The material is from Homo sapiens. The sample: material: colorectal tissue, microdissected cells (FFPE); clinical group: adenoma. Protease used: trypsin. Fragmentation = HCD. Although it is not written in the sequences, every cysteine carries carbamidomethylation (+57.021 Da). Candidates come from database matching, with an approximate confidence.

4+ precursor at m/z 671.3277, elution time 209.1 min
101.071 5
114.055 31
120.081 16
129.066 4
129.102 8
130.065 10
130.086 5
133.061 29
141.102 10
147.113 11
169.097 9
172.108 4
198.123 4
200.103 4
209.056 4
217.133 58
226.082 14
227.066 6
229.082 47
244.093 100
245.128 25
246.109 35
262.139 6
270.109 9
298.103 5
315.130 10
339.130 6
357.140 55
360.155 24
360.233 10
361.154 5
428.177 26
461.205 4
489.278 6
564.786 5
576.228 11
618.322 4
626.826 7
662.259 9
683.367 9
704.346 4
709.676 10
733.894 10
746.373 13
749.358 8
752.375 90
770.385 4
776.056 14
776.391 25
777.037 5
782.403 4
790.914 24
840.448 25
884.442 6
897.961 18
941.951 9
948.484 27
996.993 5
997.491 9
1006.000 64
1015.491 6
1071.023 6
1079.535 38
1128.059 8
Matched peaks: imm(Q) = 101.071, b1 = 114.055, imm(F) = 120.081, y1-H2O = 129.102, y1-NH3 = 130.086, internal AP-CO = 141.102, y1 = 147.113, internal AP = 169.097, y3-NH3²⁺ = 172.108, internal QA = 200.103, internal PF-CO = 217.133, b2 = 229.082, internal DQ = 244.093, internal PF = 245.128, internal DQA = 315.130, b3-H2O = 339.130, b3 = 357.140, internal PFD = 360.155, y3 = 360.233, b4 = 428.177, internal PFDT = 461.205, y4 = 489.278, internal PFDTD = 576.228, y5 = 618.322, y10²⁺ = 626.826, y11²⁺ = 683.367, y12²⁺ = 733.894, y6 = 749.358, y19³⁺ = 752.375, y20³⁺ = 776.056, y20³⁺ 13C = 776.391, y13-NH3²⁺ = 782.403, y13²⁺ = 790.914, y14²⁺ = 840.448, y15²⁺ = 897.961, y16²⁺ = 948.484, y17-H2O²⁺ = 996.993, y17-NH3²⁺ = 997.491, y17²⁺ = 1006.000, y18-NH3²⁺ = 1071.023, y18²⁺ = 1079.535, y19²⁺ = 1128.059
Interpretation: (ac)-ADQAPFDTDVNTLTRFVMEEGRK
Reliability: very strong
Modifications: acetylation on the N-terminus
Bonds covered: 18 of 22
Protein match: Fructose-1,6-bisphosphatase 1 (FBP1, P09467)
Location: 2-24
Measured neutral mass: 2681.282 Da